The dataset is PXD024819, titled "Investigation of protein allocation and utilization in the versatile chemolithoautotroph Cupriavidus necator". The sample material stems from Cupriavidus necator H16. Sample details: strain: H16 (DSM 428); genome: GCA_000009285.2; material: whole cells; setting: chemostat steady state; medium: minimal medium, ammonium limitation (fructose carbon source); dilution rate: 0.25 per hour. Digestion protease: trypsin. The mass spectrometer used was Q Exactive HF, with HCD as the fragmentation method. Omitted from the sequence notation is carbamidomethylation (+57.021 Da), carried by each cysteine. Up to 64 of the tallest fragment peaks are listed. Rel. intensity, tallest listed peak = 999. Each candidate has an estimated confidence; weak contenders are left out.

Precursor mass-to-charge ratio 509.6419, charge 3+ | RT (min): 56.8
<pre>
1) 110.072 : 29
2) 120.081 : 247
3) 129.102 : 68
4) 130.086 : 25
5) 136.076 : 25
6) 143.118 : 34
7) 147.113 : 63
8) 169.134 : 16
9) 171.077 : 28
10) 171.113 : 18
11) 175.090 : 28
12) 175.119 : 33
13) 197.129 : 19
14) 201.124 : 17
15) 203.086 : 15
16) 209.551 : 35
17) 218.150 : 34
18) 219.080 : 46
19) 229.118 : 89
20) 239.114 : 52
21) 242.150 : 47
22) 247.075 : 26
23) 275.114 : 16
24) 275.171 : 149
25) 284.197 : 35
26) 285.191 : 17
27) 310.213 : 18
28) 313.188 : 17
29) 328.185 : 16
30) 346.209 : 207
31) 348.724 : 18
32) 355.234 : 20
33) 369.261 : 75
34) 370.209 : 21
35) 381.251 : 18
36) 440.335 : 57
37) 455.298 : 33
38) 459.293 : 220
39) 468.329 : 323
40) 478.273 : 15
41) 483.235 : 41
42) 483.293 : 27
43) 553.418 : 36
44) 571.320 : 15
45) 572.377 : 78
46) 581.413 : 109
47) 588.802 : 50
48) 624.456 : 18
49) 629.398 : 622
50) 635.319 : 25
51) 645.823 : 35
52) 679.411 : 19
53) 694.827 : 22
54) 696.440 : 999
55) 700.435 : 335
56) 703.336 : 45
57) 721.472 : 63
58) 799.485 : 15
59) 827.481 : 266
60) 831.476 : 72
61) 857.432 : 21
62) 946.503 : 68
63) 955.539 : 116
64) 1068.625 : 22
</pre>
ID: RVLVLDMAGLLAGAK, very strong, 99%
Mods: none | Calculated mass: 1525.9014 Da | Mass error: +1.6 ppm | Cleavages seen: 12 of 14 | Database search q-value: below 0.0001 | Protein's organism: Cupriavidus necator | Stretches of unproven order: R1-L3
Peak assignments:
b2-17^2: 120.081
y1-18: 129.102
y1-17: 130.086
internal GL-28: 143.118
y1: 147.113
internal GL: 171.113
internal MA-28: 175.090
y2-17: 201.124
internal MA: 203.086
y2: 218.150
internal DM-28: 219.080
internal LD: 229.118
internal AGL: 242.150
internal DM: 247.075
y3: 275.171
internal GLL: 284.197
internal LAGA: 313.188
internal VLD: 328.185
y4: 346.209
b6^2: 348.724
internal AGLL: 355.234
b3: 369.261
a4: 440.335
y5: 459.293
b4: 468.329
b9^2: 478.273
a5: 553.418
y12-17^2: 571.320
y6: 572.377
b5: 581.413
y7: 629.398
b6-17: 679.411
b6: 696.440
y8: 700.435
a7: 799.485
b7: 827.481
y9: 831.476
y10: 946.503
b9: 955.539
b10: 1068.625